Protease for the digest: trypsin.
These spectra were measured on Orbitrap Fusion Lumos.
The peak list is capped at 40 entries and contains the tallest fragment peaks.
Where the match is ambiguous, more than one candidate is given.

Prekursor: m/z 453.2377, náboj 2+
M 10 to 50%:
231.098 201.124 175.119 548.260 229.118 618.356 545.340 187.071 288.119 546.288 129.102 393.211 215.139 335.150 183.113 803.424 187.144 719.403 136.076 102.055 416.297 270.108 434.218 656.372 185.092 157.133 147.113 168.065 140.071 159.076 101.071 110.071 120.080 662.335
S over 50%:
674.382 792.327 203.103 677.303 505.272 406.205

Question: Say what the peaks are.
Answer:
175.119  y1 +R
406.205  y4 +SGS
505.272  y5 +V
618.356  y6 +L
719.403  y7 +T
187.071  b2 +AD
288.119  b3 +T
270.108  b3-H2O
159.076  a2

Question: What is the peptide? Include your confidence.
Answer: ADTLVSGSR, near certain

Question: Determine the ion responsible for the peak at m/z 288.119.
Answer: Peak at m/z 288.119, assigned b3: the first 3 residues (ADT), charge 1+.

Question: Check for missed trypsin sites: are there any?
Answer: Missed sites: 0.